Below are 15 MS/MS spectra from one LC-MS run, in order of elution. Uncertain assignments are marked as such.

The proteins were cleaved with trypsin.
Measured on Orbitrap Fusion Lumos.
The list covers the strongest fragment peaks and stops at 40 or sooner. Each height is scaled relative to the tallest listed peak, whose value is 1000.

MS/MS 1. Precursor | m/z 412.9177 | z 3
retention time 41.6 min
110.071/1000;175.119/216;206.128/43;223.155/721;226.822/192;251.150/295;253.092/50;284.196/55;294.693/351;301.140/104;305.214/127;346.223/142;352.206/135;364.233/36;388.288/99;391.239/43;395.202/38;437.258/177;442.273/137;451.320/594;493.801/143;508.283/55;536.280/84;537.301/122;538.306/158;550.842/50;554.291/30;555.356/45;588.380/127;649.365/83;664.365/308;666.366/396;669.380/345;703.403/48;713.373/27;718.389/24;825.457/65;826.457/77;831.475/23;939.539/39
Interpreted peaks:
110.071	immonium H
223.155	a2
451.320	y1
294.693	y2^2
251.150	b2
437.258	y5^2
493.801	y6^2
346.223	b3-H2O
352.206	y3^2
588.380	y2
305.214	intact tag
649.365	b6
284.196	internal ILG
253.092	internal DH
703.403	y3
364.233	b3
Suggested sequence: HILGLDHK[TMTpro]
Confidence in the match: 98%

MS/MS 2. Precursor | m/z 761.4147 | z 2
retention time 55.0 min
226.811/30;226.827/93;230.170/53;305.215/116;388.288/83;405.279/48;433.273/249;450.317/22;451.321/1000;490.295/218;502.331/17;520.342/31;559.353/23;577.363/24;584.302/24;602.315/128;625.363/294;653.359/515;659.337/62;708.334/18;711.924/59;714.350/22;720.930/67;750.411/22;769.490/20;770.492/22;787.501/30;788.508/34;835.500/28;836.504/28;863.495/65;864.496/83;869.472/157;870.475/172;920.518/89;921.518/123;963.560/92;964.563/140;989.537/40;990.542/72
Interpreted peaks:
451.321	y1
653.359	b3
625.363	a3
433.273	b1
490.295	b2
870.475	y5 13C
869.472	y5
602.315	y2
305.215	intact tag
920.518	b6
863.495	b5
659.337	y3
405.279	a1
836.504	a5 13C
835.500	a5
584.302	y2-H2O
750.411	b4
Suggested sequence: [TMTpro]-QGYPIGC[Trioxidation]K[TMTpro]
Confidence in the match: 90%

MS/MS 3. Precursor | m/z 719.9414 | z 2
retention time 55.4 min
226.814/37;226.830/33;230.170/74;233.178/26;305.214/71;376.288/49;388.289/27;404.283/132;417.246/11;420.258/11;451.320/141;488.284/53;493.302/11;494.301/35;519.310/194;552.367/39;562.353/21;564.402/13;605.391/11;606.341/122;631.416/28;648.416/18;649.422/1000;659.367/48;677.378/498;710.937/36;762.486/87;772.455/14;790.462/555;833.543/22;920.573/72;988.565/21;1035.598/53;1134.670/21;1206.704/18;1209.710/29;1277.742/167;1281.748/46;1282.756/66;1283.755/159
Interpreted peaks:
649.422	y3
790.462	b5
677.378	b4
519.310	b2
451.320	y1
404.283	b1
606.341	b3
920.573	y6
305.214	intact tag
1035.598	y7
376.288	a1
659.367	b4-H2O
552.367	y2
710.937	precursor-H2O^2
631.416	y3-H2O
833.543	y5
988.565	b7
772.455	b5-H2O
Suggested sequence: [TMTpro]-VDSAIPTK[TMTpro]
Confidence in the match: 99%

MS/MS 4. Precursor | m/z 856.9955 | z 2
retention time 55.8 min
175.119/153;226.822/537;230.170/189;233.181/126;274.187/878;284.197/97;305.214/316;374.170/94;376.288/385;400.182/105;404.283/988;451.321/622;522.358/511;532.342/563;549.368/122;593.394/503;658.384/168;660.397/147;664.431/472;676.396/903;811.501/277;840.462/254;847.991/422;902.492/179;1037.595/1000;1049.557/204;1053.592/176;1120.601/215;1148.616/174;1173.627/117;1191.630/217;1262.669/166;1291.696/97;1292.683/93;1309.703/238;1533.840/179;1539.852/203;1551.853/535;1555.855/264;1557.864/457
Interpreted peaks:
404.283	b1
451.321	y1
532.342	b2
522.358	y2
593.394	y3
664.431	y4
847.991	precursor-H2O^2
376.288	a1
305.214	intact tag
811.501	y5
1309.703	y9
1191.630	b8
1120.601	b7
1049.557	b6
902.492	b5
1053.592	y7
1262.669	b9
660.397	b3
1173.627	b8-H2O
1291.696	y9-H2O
1292.683	y9-NH3
Suggested sequence: [TMTpro]-VQQP[Oxidation]EFAAAK[TMTpro]
Confidence in the match: 45%

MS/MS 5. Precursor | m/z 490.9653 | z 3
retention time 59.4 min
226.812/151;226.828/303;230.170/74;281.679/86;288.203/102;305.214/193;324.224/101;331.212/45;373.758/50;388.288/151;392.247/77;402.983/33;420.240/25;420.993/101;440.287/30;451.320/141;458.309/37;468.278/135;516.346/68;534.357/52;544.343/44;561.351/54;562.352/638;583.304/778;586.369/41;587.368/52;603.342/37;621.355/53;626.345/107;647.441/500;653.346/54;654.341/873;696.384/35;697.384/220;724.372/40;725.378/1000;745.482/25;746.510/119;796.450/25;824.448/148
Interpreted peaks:
725.378	b4
654.341	b3
583.304	b2
647.441	y3
697.384	a4
305.214	intact tag
824.448	b5
451.320	y1
468.278	b1
746.510	y4
626.345	a3
324.224	y3^2
516.346	y2-H2O
534.357	y2
373.758	y4^2
440.287	a1
796.450	a5
Suggested sequence: [TMTpro]-YDAAVIT[Dehydrated]K[TMTpro]
Confidence in the match: 90%

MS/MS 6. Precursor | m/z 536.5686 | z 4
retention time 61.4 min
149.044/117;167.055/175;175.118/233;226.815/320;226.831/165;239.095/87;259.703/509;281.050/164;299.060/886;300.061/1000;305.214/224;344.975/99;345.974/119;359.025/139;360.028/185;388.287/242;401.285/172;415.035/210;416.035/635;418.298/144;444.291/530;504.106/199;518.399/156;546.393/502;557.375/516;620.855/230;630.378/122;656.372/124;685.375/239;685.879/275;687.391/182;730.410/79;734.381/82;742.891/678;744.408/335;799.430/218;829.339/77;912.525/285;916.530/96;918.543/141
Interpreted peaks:
742.891	y14^2
557.375	y5
546.393	b2
744.408	b11^2
685.879	y13^2 13C
685.375	y13^2
175.118	y1
620.855	y12^2
305.214	intact tag
799.430	y15^2
687.391	b10^2
401.285	y3
518.399	a2
734.381	y14-NH3^2
Suggested sequence: K[TMTpro]LLDEGRAGENVGVLLR
Confidence in the match: 99%

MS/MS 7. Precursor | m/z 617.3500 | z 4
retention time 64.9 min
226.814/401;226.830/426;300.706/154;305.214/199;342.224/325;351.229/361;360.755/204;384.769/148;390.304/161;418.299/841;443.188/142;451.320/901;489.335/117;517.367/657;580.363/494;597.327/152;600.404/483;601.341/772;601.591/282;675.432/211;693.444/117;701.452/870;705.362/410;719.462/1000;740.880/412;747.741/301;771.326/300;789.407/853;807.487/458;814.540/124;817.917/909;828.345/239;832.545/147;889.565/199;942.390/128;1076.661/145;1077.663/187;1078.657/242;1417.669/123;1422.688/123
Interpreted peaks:
719.462	b4
817.917	y12^2
451.320	y1
701.452	b4-H2O
789.407	y11^2
418.299	b1
517.367	b2
580.363	y2
600.404	b3-H2O
807.487	y4
740.880	y10^2
705.362	y9^2
675.432	y3-H2O
305.214	intact tag
889.565	b6
390.304	a1
597.327	y7^2
832.545	b5
814.540	b5-H2O
693.444	y3
Suggested sequence: [TMTpro]-IVTTLGPATDRDN[Deamidated]NLEK[TMTpro]
Confidence in the match: 95%

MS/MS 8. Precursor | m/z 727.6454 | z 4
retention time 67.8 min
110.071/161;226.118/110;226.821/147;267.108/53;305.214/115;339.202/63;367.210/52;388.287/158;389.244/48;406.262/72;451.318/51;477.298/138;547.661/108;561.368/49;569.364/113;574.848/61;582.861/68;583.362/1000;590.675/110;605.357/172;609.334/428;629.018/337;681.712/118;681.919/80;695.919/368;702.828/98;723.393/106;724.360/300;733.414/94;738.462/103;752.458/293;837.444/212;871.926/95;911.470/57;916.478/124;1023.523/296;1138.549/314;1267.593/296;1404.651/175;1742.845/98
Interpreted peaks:
583.362	b5^2
609.334	y5
695.919	b7^2
629.018	b11^3
1138.549	y9
724.360	y6
1267.593	y10
1023.523	y8
752.458	b8^2
837.444	y7
1404.651	y11
605.357	b3
110.071	immonium H
477.298	b2
305.214	intact tag
226.118	internal PQ
590.675	b10^3
547.661	b9^3
723.393	precursor-NH3^4
702.828	y11^2
1742.845	y14
871.926	y14^2
733.414	b4
406.262	b1
339.202	internal PQL
574.848	b5-NH3^2
267.108	internal HE
561.368	internal QK[TMTpro]
Suggested sequence: [TMTpro]-TAQQK[TMTpro]PQLHEDWIDSYALR
Confidence in the match: 99%

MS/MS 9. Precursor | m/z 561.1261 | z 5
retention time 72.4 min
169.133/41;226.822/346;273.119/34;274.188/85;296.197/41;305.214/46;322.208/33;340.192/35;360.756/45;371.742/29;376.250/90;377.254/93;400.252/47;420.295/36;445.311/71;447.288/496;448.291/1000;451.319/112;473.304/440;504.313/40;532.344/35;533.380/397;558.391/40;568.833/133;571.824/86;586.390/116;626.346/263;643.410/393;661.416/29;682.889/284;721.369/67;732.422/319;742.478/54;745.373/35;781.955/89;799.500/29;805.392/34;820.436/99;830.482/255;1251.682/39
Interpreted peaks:
473.304	b2
643.410	b4
732.422	y10^2
682.889	y9^2
626.346	y8^2
830.482	y12^2
568.833	y7^2
586.390	b3
781.955	y11^2
445.311	a2
742.478	b5
305.214	intact tag
360.756	y3^2
296.197	internal PVV
504.313	y6^2
558.391	a3
1251.682	y8
273.119	internal GNT
799.500	b6
661.416	internal DIK[TMTpro]
Suggested sequence: [TMTpro]-PAIGVGAGNTPVVIDETADIK[TMTpro]R
Confidence in the match: 99%

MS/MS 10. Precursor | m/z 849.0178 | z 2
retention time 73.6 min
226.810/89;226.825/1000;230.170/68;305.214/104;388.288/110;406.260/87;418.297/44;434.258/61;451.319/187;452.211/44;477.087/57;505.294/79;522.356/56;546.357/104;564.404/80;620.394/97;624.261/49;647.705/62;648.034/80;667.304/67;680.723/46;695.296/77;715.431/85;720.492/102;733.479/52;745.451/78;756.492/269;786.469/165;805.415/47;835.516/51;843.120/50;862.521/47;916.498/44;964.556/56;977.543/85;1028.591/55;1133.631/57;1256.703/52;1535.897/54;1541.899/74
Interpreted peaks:
451.319	y1
305.214	intact tag
720.492	y4
620.394	b3
406.260	b1
977.543	b6
564.404	y2
1133.631	b8
964.556	y6
733.479	b4
835.516	y5
862.521	b5
Suggested sequence: [TMTpro]-TTLIEN[Deamidated]GVLK[TMTpro]
Confidence in the match: 99%

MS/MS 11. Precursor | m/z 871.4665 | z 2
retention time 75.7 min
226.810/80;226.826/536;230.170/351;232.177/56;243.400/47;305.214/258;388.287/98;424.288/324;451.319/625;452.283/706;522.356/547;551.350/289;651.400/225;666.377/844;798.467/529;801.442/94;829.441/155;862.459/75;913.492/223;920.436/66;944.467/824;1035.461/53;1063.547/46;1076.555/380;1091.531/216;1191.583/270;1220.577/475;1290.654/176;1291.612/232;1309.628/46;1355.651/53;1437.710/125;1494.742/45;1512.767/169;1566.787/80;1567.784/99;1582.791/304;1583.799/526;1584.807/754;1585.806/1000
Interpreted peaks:
666.377	b3
944.467	b5
452.283	b1
451.319	y1
522.356	y2
798.467	y4
1220.577	b7
1076.555	y6
424.288	a1
551.350	b2
1191.583	y7
305.214	intact tag
1291.612	b8
651.400	y3
913.492	y5
1091.531	b6
1290.654	y8
829.441	b4
801.442	a4
862.459	precursor-H2O^2
1063.547	a6
Suggested sequence: [TMTpro]-FVDYDFEAK[TMTpro]
Confidence in the match: 99%

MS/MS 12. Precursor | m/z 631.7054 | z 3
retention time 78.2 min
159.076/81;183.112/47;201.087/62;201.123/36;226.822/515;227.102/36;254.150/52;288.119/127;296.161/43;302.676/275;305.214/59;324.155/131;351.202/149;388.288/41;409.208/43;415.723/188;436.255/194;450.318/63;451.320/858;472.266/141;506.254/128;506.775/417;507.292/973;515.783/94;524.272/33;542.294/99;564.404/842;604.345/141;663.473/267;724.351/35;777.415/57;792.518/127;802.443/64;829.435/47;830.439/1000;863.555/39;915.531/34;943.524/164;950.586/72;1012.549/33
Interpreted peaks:
830.439	b5
507.292	b2
451.320	y1
564.404	y2
663.473	y3
436.255	b1
943.524	b6
604.345	b3
324.155	internal PPQ[Deamidated]
792.518	y4
288.119	internal SAE
159.076	internal SA
950.586	y6
802.443	a5
201.087	internal AE
305.214	intact tag
183.112	internal IS-H2O
863.555	y5
201.123	internal IS
227.102	internal PQ[Deamidated]
915.531	a6
524.272	internal PPQ[Deamidated]IS
1012.549	b7-H2O
Suggested sequence: [TMTpro]-MAPPQ[Deamidated]ISAEVLK[TMTpro]
Confidence in the match: 99%

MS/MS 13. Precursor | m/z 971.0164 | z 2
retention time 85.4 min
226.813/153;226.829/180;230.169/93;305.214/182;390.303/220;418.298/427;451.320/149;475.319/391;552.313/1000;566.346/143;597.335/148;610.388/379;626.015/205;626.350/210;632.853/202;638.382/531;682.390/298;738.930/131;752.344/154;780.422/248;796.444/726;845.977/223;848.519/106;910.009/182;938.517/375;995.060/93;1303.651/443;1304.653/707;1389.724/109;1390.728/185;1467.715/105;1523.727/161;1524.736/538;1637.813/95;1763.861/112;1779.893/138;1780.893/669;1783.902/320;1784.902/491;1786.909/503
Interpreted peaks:
552.313	y4
1304.653	y11 13C
638.382	b3
1303.651	y11
418.298	b1
475.319	b2
610.388	a3
780.422	y6
390.303	a1
305.214	intact tag
1523.727	y13
1389.724	b10
848.519	b5
Suggested sequence: [TMTpro]-LGYPITDD[Dehydrated]LDIYTR
Confidence in the match: 15%
Alternative assignments: [TMTpro]-LGYPITD[Dehydrated]DLDIYTR - 10%; [TMTpro]-LGYPIT[Dehydrated]DDLDIYTR - 10%

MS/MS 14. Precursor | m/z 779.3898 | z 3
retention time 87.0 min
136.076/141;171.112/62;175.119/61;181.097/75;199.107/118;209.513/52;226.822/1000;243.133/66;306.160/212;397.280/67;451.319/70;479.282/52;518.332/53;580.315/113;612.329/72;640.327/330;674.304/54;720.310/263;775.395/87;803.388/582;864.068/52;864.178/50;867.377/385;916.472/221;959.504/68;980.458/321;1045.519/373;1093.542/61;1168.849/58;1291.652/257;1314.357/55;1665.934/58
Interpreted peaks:
803.388	b4
867.377	y7
1045.519	b6
640.327	b3
980.458	y8
720.310	y6
1291.652	y11
916.472	b5
306.160	y2
136.076	immonium Y
199.107	internal PT
775.395	a4
181.097	internal PT-H2O
612.329	a3
243.133	internal LE
171.112	internal PT-CO
175.119	y1
1093.542	y9
Suggested sequence: [TMTpro]-DGYYLEPTILFGQNN[Deamidated]MR
Confidence in the match: 55%
Alternative assignments: [TMTpro]-DGYYLEPTILFGQN[Deamidated]NMR - 20%; [TMTpro]-DGYYLEPTILFGQ[Deamidated]NNMR - 20%

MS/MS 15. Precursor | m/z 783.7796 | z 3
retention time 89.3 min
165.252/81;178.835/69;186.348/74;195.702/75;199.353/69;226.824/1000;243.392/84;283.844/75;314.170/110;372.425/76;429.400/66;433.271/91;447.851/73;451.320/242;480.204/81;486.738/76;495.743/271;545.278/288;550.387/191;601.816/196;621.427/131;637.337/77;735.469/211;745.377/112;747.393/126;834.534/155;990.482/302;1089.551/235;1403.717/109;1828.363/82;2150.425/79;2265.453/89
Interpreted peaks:
990.482	b7
451.320	y1
1089.551	b8
735.469	y4
550.387	y2
834.534	y5
621.427	y3
747.393	b4
314.170	internal LAE
433.271	b1
Suggested sequence: [TMTpro]-QAN[Deamidated]QGGEVLAEIVNAVK[TMTpro]
Confidence in the match: 55%
Alternative assignments: [TMTpro]-QANQ[Deamidated]GGEVLAEIVNAVK[TMTpro] - 40%